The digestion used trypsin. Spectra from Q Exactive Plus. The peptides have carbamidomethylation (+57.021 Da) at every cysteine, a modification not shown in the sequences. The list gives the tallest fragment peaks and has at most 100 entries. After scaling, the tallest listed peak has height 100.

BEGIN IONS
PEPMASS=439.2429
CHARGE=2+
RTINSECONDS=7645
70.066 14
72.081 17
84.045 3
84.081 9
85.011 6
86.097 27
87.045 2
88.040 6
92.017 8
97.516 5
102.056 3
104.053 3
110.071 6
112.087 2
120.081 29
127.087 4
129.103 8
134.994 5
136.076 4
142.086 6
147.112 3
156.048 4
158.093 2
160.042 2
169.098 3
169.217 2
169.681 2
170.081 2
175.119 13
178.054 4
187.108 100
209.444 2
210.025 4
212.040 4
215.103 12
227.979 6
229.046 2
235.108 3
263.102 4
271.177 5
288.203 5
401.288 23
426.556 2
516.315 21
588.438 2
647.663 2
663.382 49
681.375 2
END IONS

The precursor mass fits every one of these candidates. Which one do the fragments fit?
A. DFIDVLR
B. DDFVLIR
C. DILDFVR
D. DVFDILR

D fits best.

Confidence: firm, 99%
Matched peaks: 175.12 (y1); 288.20 (y2); 401.29 (y3); 516.32 (y4); 663.38 (y5); 215.10 (b2); 158.09 (y1-NH3); 271.18 (y2-NH3); 88.04 (a1); 187.11 (a2); 235.11 (internal FD-CO); 263.10 (internal FD); 72.08 (immonium V); 86.10 (immonium L/I); 112.09 (immonium R-NH3); 120.08 (immonium F)